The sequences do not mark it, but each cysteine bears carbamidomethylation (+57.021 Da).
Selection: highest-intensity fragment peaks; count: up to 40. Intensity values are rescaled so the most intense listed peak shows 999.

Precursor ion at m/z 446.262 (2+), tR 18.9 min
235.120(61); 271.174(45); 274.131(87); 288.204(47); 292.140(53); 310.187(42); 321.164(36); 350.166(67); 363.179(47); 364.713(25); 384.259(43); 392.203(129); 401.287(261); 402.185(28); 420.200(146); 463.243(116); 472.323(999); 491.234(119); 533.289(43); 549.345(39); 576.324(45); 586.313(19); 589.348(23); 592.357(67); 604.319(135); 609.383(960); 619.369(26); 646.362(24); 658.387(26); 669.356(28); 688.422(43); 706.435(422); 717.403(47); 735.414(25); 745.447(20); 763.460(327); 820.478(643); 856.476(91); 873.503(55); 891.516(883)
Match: AGGPHALLR
Assignment confidence: confident
Mods: none; Molecular formula: C39H66N14O10; Bond coverage: 8 of 8; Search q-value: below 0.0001; Observed mass: 890.509 Da; Stretches of unproven order: none
Interpreted peaks:
y(2): 288.20
y(3): 401.29
y(4): 472.32
y(5): 609.38
y(6): 706.44
y(7): 763.46
y(8): 820.48
b(5): 420.20
b(6): 491.23
b(7): 604.32
b(8): 717.40
y(2)-NH3: 271.17
y(3)-NH3: 384.26
y(5)-NH3: 592.36
b(5)-H2O: 402.19
b(7)-H2O: 586.31
a(5): 392.20
a(6): 463.24
a(7): 576.32
p: 891.52
internal PH: 235.12
internal GPH: 292.14
internal GPHA: 363.18

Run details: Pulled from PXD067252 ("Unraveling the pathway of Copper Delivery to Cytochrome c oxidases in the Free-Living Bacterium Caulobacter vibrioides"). The sample under study is from Caulobacter vibrioides NA1000. Digestion of the proteins employed trypsin. Measurements were performed with timsTOF Pro as the instrument.